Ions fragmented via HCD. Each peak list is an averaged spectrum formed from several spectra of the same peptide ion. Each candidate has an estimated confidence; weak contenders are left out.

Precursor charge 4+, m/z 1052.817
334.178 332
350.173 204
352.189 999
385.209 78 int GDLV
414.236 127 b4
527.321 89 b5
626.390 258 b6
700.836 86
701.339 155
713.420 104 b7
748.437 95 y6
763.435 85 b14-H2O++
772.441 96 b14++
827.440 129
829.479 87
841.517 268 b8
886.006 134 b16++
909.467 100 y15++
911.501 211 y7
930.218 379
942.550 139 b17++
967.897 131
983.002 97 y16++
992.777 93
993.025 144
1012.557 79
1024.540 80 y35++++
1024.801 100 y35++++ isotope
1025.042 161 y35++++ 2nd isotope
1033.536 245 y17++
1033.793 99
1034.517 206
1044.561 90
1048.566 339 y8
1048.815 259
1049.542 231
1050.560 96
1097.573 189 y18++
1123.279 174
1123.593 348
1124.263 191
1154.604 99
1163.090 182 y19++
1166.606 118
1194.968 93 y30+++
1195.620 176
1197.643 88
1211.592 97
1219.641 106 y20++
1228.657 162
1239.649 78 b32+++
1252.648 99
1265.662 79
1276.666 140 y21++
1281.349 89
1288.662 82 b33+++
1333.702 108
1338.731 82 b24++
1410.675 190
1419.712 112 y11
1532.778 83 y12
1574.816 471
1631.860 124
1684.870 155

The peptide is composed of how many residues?
Number of residues: 36.

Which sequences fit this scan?
IKGDLVSKPYIDITLNLMKTFGVEIENQHYQQFVVK (prob. 99%)